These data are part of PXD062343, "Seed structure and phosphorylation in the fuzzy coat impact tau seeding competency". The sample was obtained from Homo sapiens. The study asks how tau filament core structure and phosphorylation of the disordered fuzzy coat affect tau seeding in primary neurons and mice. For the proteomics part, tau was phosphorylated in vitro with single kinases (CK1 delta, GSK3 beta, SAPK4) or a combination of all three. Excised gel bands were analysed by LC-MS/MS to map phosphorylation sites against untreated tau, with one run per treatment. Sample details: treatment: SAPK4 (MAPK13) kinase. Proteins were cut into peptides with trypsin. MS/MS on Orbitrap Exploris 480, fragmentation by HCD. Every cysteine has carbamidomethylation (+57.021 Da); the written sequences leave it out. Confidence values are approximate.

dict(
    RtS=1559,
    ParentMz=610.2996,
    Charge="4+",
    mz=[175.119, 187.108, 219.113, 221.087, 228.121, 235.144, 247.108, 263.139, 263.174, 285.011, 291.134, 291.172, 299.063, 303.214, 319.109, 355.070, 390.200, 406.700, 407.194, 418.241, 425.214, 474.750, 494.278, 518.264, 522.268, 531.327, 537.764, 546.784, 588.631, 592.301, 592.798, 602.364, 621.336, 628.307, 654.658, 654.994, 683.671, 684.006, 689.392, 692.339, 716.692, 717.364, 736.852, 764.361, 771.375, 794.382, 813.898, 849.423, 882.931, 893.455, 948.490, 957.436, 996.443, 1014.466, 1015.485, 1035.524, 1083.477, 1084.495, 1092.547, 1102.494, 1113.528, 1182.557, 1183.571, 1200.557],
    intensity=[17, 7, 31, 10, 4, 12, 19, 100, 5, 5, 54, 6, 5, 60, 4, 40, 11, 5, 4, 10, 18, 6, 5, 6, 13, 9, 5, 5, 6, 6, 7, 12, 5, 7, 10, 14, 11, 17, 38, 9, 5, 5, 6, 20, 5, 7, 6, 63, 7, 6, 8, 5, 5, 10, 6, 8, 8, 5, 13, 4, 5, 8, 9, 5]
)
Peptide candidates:
1) [Delta:H(2)C(2)]-TYVSPTHVGSGAYGSVCSAIDKR - 0.75
What each peak is: 175.119: y1, 187.108: internal VS, 263.139: a2, 291.134: b2, 303.214: y2, 319.109: internal CSA, 390.200: b3, 406.700: b7++, 407.194: internal YGSV, 418.241: y3, 425.214: y7++, 474.750: y8++, 518.264: y9++, 531.327: y4, 537.764: y10-H2O++, 546.784: y10++, 588.631: y17+++, 592.301: b12++, 592.798: b12++ iso1, 602.364: y5, 628.307: y11++, 654.658: y19+++, 654.994: y19+++ iso1, 683.671: y20+++, 684.006: y20+++ iso1, 689.392: y6, 692.339: y13++, 716.692: y21+++, 736.852: b15-H2O++, 764.361: y15++, 794.382: b7-H2O, 813.898: y16++, 849.423: y7, 893.455: b8-H2O, 948.490: y8, 1035.524: y9, 1092.547: y10, 1183.571: b12